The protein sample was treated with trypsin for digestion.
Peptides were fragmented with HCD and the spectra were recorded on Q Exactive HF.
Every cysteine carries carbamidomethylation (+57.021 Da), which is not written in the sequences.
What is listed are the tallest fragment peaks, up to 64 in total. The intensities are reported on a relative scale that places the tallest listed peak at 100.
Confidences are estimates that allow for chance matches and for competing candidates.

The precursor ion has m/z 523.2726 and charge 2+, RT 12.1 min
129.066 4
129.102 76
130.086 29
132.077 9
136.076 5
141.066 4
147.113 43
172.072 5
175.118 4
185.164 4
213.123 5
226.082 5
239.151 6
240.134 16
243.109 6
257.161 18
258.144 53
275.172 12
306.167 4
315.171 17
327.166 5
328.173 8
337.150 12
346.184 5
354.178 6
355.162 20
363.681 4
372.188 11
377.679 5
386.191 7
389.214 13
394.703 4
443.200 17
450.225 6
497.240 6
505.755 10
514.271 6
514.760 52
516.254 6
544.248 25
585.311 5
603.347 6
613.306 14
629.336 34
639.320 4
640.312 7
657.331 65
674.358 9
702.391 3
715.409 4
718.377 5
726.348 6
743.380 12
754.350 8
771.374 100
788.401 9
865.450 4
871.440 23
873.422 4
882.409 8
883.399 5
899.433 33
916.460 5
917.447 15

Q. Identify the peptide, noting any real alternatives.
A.
1. GNRDTLNQK (very strong)

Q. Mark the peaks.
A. y1 = 147.113; y2 = 275.172; y3 = 389.214; y5 = 603.347; y6 = 718.377; b2 = 172.072; b3 = 328.173; b4 = 443.200; b5 = 544.248; b6 = 657.331; b7 = 771.374; b7(2+) = 386.191; b8 = 899.433; b8(2+) = 450.225; y1-H2O = 129.102; y1-NH3 = 130.086; y2-H2O = 257.161; y2-NH3 = 258.144; y3-NH3 = 372.188; b6-H2O = 639.320; b7-NH3 = 754.350; b7-NH3(2+) = 377.679; b8-NH3 = 882.409; a5 = 516.254; a6 = 629.336; a7 = 743.380; a8 = 871.440; p-H2O(2+) = 514.271; p-NH3(2+) = 514.760; NQ internal = 243.109